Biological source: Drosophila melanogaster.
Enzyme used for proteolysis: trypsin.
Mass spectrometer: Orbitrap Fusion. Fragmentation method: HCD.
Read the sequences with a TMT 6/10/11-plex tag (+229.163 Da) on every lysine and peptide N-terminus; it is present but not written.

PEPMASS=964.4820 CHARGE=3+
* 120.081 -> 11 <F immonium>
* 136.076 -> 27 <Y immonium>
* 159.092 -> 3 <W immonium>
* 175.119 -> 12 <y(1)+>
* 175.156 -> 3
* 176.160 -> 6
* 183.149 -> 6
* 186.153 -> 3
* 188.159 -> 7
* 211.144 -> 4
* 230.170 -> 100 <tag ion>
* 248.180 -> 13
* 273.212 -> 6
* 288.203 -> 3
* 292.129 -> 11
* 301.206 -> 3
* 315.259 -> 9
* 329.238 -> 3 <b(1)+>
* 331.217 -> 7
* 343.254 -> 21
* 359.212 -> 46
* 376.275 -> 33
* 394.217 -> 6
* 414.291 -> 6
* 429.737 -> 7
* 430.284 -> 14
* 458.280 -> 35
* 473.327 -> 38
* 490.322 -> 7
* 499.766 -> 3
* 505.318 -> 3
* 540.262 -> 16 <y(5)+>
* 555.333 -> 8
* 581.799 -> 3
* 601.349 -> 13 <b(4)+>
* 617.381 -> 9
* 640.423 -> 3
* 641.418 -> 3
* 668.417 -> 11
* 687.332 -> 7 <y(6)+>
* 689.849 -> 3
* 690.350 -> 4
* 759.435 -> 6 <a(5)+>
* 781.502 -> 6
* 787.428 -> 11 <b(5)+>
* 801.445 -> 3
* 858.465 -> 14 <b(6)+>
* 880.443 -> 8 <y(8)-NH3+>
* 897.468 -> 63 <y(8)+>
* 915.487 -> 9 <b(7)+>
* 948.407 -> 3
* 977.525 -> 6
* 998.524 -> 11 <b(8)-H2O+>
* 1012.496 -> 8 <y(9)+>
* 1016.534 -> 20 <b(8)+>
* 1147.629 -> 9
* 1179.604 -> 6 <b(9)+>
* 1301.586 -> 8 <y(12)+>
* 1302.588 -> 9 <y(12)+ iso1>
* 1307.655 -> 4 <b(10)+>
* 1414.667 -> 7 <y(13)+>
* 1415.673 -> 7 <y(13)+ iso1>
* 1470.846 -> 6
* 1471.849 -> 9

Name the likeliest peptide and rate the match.
1. VGTNWAGTYQAVLSSDDPLFGGHNR: 98%

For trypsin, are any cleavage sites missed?
None present.

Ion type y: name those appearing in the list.
y1, y5, y6, y8, y9, y12 and y13.

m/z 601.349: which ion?
You are looking at b(4)+ at m/z 601.349, which corresponds to the first 4 residues (VGTN), charge 1+.